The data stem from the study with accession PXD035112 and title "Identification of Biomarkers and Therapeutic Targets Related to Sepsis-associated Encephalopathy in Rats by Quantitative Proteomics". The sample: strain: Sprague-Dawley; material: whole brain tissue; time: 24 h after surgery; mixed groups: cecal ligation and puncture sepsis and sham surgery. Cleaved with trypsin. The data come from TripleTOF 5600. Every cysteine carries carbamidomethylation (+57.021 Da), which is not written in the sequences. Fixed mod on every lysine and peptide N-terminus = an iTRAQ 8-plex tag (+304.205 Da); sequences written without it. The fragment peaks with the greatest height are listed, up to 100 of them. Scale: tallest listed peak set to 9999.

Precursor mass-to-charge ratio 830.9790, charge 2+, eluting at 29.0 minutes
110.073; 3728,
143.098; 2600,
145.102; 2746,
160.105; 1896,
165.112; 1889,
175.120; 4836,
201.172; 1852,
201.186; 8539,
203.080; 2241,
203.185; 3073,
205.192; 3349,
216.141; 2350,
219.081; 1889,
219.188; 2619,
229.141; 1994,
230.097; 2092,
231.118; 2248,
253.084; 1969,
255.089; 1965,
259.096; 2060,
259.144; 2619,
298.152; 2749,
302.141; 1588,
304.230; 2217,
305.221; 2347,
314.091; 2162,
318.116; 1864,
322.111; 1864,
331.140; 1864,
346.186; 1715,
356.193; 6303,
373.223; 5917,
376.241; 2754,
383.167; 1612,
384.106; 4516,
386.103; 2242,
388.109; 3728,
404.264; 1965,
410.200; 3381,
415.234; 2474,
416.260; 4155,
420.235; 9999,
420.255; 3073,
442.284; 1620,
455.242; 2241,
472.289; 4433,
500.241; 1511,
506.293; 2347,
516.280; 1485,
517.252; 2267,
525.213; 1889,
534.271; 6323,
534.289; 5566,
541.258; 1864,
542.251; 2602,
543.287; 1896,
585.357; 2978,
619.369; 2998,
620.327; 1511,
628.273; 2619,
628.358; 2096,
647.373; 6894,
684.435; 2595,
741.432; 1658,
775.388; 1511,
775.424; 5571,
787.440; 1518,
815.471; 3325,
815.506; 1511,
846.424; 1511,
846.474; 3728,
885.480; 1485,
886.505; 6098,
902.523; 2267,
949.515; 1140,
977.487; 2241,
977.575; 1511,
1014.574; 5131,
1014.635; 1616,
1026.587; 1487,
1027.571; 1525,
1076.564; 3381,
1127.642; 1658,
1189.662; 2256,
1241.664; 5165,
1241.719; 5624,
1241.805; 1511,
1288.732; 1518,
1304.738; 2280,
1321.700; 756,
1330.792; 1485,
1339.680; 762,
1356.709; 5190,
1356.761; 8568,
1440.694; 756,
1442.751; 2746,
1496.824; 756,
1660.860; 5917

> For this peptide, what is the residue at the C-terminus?
Arginine, symbol R.

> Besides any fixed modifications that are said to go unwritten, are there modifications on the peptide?
Modifications to report: none.

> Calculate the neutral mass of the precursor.
The value is 1659.943 Da, the product of (m/z − 1.00728) and 2.

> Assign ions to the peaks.
y1 = 175.120, y3 = 373.223, y4 = 472.289, y6 = 684.435, y7 = 815.471, y8 = 886.505, y9 = 1014.574, y10 = 1127.642, y11 = 1241.719, b1 = 420.235, b2 = 534.289, b3 = 647.373, b4 = 775.424, b5 = 846.474, b6 = 977.487, b7 = 1076.564, b8 = 1189.662, b9 = 1288.732, y2-NH3 = 259.144, y3-NH3 = 356.193, b2-H2O = 516.280, b2-NH3 = 517.252, a2 = 506.293, a3 = 619.369, a6 = 949.515, internal AMVI = 415.234

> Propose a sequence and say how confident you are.
DNIQAMVIVPTR
Estimated confidence: 0.99

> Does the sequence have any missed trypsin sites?
No.